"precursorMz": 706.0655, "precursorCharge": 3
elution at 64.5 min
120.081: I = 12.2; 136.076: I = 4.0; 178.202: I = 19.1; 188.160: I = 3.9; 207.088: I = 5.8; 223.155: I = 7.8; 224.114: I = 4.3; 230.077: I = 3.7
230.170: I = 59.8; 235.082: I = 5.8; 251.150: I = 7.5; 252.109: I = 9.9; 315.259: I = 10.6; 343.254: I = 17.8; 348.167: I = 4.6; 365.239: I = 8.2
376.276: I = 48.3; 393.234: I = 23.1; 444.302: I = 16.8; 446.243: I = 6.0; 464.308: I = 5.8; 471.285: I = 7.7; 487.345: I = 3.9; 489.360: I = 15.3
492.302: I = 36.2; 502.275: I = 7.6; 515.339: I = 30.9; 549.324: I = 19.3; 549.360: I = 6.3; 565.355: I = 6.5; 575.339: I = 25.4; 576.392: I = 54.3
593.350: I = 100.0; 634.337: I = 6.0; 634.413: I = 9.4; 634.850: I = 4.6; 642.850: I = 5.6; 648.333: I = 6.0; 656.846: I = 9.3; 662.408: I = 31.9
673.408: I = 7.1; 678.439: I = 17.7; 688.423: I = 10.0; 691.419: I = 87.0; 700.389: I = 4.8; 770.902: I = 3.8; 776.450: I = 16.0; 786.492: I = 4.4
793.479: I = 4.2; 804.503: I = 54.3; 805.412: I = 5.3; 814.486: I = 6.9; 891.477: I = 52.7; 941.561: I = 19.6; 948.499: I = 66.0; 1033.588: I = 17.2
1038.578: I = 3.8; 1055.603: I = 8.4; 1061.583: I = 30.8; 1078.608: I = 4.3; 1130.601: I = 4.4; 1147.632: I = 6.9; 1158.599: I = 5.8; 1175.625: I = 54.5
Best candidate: [+229.1629]-ITAFNDGLNHLDSLK[+229.1629] (0.99)
Modifications: a TMT 6/10/11-plex tag on the N-terminus and a TMT 6/10/11-plex tag on K15
Error: +0.8 ppm
Explained intensity: 70%
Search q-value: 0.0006
Neutral mass: 2115.175 Da
Specificity: one end was not made by the enzyme
Order taken from the database: none
Peaks accounted for: 691.42 = y4, 948.50 = b7, 230.17 = cleaved tag, 1175.63 = b9, 576.39 = y3, 804.50 = y5, 891.48 = b6, 376.28 = y1, 662.41 = b4, 515.34 = b3, 1061.58 = b8, 941.56 = y6, 343.25 = b1, 1033.59 = a8, 444.30 = b2, 776.45 = b5, 489.36 = y2, 120.08 = F immonium, 315.26 = a1, 252.11 = NH internal, 634.41 = a4, 656.85 = b10 2+, 1055.60 = y7, 223.16 = HL-CO internal, 471.29 = y6 2+, 251.15 = HL internal, 673.41 = y4-H2O, 1147.63 = a9, 648.33 = b10-NH3 2+, 1158.60 = b9-NH3, 805.41 = b13-H2O 2+, 700.39 = prec-NH3 3+, 786.49 = y5-H2O, 224.11 = NH-CO internal, 487.35 = a3, 1038.58 = y7-NH3, 770.90 = b12 2+, 230.08 = ND internal

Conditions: The sample originates from Mus musculus. Experimental condition: run type: fraction series; material: liver; genotype: Hlcs floxed; time: 24 h fasted; tmt mix: eGFP-injected control and iCre-injected Hlcs liver knockout; fraction: 10. Digestion was done with trypsin. Fragmentation: HCD; instrument: Orbitrap Fusion Lumos.